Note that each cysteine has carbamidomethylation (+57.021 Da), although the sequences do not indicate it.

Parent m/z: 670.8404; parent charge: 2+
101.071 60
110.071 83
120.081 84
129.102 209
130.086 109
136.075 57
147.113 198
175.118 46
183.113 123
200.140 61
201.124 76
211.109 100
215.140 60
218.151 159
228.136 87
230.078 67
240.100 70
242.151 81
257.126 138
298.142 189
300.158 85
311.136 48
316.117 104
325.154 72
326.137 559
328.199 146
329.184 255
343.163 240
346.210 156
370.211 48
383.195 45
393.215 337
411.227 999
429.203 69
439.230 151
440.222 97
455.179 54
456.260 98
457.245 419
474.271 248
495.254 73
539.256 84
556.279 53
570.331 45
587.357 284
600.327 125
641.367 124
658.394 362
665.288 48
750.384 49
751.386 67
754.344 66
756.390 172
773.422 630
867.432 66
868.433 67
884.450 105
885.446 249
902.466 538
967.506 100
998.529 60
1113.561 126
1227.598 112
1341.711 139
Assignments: none made
Best candidate: no peptide assigned
Neutral mass: 1339.666 Da

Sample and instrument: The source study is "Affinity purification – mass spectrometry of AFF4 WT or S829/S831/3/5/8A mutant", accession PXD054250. Sampled organism(s): Homo sapiens. Enzymatic digestion was performed using trypsin. The peptides were measured on Orbitrap Fusion Lumos. The software merged each recognised isotope cluster into one peak at charge 1.